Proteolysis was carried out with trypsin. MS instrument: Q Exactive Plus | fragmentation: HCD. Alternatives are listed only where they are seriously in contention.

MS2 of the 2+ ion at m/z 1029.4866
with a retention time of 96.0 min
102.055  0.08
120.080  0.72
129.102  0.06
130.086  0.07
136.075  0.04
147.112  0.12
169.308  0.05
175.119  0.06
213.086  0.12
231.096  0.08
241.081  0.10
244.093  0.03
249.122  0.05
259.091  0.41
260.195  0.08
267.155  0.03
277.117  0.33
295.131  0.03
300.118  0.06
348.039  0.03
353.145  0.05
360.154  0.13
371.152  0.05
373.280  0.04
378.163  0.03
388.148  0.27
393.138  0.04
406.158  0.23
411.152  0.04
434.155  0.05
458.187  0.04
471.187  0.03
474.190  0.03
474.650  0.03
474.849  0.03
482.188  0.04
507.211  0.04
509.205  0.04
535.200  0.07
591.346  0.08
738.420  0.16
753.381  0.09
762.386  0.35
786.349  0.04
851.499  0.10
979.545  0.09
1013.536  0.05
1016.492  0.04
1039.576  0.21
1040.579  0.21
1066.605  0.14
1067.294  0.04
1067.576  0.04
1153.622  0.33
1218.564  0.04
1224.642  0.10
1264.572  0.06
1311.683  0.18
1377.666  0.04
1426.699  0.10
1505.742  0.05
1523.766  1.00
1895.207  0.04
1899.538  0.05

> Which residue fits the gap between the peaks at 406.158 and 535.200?
Subtraction gives 129.042, which matches the residue mass of glutamate (E) (129.043).

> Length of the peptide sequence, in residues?
The peptide is 17 residues long.

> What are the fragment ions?
a(1) 102.055, imm F 120.080, y(1)-H2O 129.102, y(1)-NH3 130.086, y(1) 147.112, PD internal 213.086, a(2) 231.096, b(2)-H2O 241.081, EF-CO internal 249.122, b(2) 259.091, y(2) 260.195, EF internal 277.117, PDS internal 300.118, PDSA internal 371.152, y(3) 373.280, a(3) 378.163, b(3)-H2O 388.148, b(3) 406.158, PDSAS internal 458.187, b(4) 535.200, y(4) 591.346, y(5) 738.420, y(13)-H2O++ 753.381, y(13)++ 762.386, y(6) 851.499, y(7) 979.545, y(9) 1153.622, y(10) 1224.642, y(11) 1311.683, y(12) 1426.699, y(13)-H2O 1505.742, y(13) 1523.766

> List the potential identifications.
EEFEPDSASSQIFW[+31.9898]LLK (confidence 90%)

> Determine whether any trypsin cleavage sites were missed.
None present.